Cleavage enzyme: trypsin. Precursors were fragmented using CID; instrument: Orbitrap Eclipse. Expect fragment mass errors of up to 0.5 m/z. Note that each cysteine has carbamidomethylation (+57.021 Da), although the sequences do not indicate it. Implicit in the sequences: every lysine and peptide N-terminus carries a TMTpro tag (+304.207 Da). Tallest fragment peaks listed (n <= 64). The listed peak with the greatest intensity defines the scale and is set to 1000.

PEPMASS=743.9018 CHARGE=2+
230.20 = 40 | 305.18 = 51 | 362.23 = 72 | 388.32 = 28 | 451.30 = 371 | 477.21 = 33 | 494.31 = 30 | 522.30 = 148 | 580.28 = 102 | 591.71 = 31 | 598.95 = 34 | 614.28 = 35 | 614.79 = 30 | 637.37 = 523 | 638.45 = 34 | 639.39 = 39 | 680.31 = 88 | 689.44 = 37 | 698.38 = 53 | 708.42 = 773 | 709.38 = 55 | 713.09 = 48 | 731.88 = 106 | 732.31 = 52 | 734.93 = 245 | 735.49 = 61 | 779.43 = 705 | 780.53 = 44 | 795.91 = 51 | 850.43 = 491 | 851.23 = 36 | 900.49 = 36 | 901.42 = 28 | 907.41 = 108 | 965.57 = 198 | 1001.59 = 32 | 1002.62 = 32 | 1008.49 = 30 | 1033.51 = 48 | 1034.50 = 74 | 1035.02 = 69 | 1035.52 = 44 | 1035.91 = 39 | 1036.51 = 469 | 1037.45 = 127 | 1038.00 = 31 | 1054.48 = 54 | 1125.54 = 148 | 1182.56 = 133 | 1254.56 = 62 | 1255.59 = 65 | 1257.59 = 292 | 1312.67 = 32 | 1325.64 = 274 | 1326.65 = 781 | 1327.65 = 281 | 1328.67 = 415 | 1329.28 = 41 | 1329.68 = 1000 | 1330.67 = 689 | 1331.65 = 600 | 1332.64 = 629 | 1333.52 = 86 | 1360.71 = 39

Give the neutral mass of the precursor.
It comes to 1485.789 Da, via (m/z − 1.00728) × 2.

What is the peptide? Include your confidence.
1) GCWAAGEK (0.99)

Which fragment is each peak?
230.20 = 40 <unknown> | 305.18 = 51 <unknown> | 362.23 = 72 <b1+> | 388.32 = 28 <unknown> | 451.30 = 371 <y1+> | 477.21 = 33 <unknown> | 494.31 = 30 <a2+> | 522.30 = 148 <b2+> | 580.28 = 102 <y2+> | 591.71 = 31 <unknown> | 598.95 = 34 <unknown> | 614.28 = 35 <unknown> | 614.79 = 30 <unknown> | 637.37 = 523 <y3+> | 638.45 = 34 <y3+ iso1> | 639.39 = 39 <unknown> | 680.31 = 88 <a3+> | 689.44 = 37 <unknown> | 698.38 = 53 <unknown> | 708.42 = 773 <y4+> | 709.38 = 55 <y4+ iso1> | 713.09 = 48 <unknown> | 731.88 = 106 <unknown> | 732.31 = 52 <unknown> | 734.93 = 245 <parent-H2O++> | 735.49 = 61 <unknown> | 779.43 = 705 <y5+> | 780.53 = 44 <y5+ iso1> | 795.91 = 51 <unknown> | 850.43 = 491 <b5+> | 851.23 = 36 <unknown> | 900.49 = 36 <unknown> | 901.42 = 28 <unknown> | 907.41 = 108 <b6+> | 965.57 = 198 <y6+> | 1001.59 = 32 <unknown> | 1002.62 = 32 <unknown> | 1008.49 = 30 <a7+> | 1033.51 = 48 <unknown> | 1034.50 = 74 <unknown> | 1035.02 = 69 <unknown> | 1035.52 = 44 <unknown> | 1035.91 = 39 <unknown> | 1036.51 = 469 <b7+> | 1037.45 = 127 <b7+ iso1> | 1038.00 = 31 <unknown> | 1054.48 = 54 <unknown> | 1125.54 = 148 <y7+> | 1182.56 = 133 <unknown> | 1254.56 = 62 <unknown> | 1255.59 = 65 <unknown> | 1257.59 = 292 <unknown> | 1312.67 = 32 <unknown> | 1325.64 = 274 <unknown> | 1326.65 = 781 <unknown> | 1327.65 = 281 <unknown> | 1328.67 = 415 <unknown> | 1329.28 = 41 <unknown> | 1329.68 = 1000 <unknown> | 1330.67 = 689 <unknown> | 1331.65 = 600 <unknown> | 1332.64 = 629 <unknown> | 1333.52 = 86 <unknown> | 1360.71 = 39 <unknown>